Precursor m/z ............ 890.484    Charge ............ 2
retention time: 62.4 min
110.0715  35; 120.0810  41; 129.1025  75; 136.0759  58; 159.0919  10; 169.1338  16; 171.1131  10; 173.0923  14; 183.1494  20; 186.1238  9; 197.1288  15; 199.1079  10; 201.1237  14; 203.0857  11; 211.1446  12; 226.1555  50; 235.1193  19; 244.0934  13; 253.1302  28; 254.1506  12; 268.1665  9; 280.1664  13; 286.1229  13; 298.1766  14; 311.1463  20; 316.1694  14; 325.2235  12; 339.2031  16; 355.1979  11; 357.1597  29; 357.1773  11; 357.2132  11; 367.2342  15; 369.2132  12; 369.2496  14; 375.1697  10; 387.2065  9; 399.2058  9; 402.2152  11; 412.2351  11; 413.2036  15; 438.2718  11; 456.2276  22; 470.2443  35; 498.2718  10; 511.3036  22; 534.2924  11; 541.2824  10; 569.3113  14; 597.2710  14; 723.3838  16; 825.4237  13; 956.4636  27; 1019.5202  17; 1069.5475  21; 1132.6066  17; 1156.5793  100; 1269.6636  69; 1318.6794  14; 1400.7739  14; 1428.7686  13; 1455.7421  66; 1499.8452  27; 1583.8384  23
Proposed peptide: VPKWISIMTERSVPH
Confidence: 99%
Chemical formula: C81H130N22O21S; Share of listed intensity explained: 39%; Backbone bonds with an ion: 9 of 14; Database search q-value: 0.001
Annotation:
110.0715: imm(H)
159.0919: imm(W)
169.1338: a2
197.1288: b2
235.1193: y2-18
253.1302: y2
325.2235: b3
387.2065: internal WIS
412.2351: internal PKW
511.3036: b4
825.4237: y7
956.4636: y8
1069.5475: y9
1156.5793: y10
1269.6636: y11
1400.7739: a12
1428.7686: b12
1455.7421: y12
1583.8384: y13

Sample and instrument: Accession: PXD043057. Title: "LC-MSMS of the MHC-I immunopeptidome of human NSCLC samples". The sample was sourced from Homo sapiens. Sample details: material: lung tumor tissue; clinical group: non-small cell lung carcinoma; extract: MHC class I immunoprecipitation (W6/32), eluted peptides. Proteolytic digestion was not part of the sample preparation. The instrument was orbitrap.